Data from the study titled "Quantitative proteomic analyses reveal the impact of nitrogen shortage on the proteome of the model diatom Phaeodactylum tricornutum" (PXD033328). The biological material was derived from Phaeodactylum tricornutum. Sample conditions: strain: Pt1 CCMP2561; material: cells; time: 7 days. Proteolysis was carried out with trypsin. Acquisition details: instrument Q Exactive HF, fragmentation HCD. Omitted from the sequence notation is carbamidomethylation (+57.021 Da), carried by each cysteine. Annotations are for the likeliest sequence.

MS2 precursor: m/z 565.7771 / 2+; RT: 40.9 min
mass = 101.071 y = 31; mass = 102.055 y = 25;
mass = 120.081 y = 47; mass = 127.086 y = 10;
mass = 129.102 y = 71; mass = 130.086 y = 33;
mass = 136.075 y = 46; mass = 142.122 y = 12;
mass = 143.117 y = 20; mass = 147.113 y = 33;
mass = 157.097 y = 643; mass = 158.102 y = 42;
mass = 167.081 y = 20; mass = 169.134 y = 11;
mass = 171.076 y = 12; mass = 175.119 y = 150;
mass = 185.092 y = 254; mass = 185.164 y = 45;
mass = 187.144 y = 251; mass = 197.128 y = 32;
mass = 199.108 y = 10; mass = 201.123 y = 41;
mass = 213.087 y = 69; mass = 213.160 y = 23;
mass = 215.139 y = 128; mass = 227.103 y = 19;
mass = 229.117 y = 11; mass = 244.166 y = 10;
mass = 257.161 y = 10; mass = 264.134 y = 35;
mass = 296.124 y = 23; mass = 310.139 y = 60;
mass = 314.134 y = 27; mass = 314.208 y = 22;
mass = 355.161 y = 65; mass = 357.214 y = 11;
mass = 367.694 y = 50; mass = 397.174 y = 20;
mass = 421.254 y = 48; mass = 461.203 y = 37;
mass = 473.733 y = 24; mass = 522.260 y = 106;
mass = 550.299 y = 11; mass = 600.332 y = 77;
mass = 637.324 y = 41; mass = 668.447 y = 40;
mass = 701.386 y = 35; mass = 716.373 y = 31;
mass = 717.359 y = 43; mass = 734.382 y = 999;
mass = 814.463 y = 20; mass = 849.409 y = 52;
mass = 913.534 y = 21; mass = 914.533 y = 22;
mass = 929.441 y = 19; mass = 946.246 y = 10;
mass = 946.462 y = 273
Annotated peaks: {"y1": 175.119, "y3": 421.254, "y4": 550.299, "y5": 637.324, "y6": 734.382, "y6^2+": 367.694, "y7": 849.409, "y8": 946.462, "y8^2+": 473.733, "y9^2+": 522.260, "b2": 185.092, "b4": 397.174, "y2-17": 257.161, "y6-18": 716.373, "y6-17": 717.359, "y8-17": 929.441, "b2-18": 167.081, "b3-18": 264.134, "a2": 157.097, "int PD": 213.087, "int PSE-18": 296.124, "int PPD": 310.139, "int PSE": 314.134, "int PSEF": 461.203, "imm. E": 102.055, "imm. F": 120.081, "a2 M+1": 158.102}
Top hit: SPPDPSEFVR 0.99
Modifications: none
Elemental formula: C50H75N13O17
Theoretical neutral mass: 1129.5404 Da
Precursor error: -0.7 ppm
Explained intensity: 73%
Backbone bonds with an ion: 8 of 9
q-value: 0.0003
Source protein: Uncharacterized protein (PTTT1_LOCUS40719, A0A8J9SDX5)
Protein's organism: Phaeodactylum tricornutum
Neutral mass: 1129.540 Da